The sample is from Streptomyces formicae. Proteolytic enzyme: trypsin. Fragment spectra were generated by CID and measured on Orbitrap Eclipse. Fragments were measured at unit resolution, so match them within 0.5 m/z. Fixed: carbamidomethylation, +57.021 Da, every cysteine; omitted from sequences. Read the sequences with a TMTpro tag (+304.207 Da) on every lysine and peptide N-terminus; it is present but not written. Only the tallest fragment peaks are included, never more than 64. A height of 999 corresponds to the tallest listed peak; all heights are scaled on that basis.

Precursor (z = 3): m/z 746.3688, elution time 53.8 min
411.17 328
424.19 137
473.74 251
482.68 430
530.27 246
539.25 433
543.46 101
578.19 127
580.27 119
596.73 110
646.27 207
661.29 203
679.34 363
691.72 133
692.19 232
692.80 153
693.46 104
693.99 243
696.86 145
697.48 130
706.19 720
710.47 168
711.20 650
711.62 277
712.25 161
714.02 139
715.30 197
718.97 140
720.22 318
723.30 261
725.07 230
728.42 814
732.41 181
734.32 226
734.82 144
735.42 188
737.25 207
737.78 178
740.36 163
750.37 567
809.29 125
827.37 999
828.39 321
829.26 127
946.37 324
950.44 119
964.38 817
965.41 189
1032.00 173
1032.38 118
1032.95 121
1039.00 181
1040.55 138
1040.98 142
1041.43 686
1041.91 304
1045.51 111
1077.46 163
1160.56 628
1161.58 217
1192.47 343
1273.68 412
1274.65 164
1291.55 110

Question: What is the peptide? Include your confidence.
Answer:
* SGETAPVVDLHSCNQYR	very strong

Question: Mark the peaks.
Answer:
482.68  y(7) 2+
539.25  y(8) 2+
578.19  b(3)
580.27  y(4)
596.73  y(9) 2+
646.27  y(10) 2+
661.29  b(4)-H2O
679.34  b(4)
696.86  b(11)-H2O 2+
706.19  b(11) 2+
723.30  y(5)-NH3
732.41  b(5)-H2O
750.37  b(5)
809.29  y(6)-H2O
827.37  y(6)
828.39  y(6) M+1
946.37  b(7) or y(7)-H2O
950.44  b(15) 2+
964.38  y(7)
965.41  y(7) M+1
1032.00  b(16) 2+
1045.51  b(8)
1077.46  y(8)
1160.56  b(9)
1161.58  b(9) M+1
1192.47  y(9)
1273.68  b(10)
1274.65  b(10) M+1
1291.55  y(10)

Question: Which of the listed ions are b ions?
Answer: b3, b4, b5, b8, b9, b10, b11, b15 and b16.

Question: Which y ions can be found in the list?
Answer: y4, y6, y7, y8, y9 and y10.

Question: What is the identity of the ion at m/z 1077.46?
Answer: Ion: y(8). m/z: 1077.46. Corresponds to the last 8 residues (LHSCNQYR), charge 1+.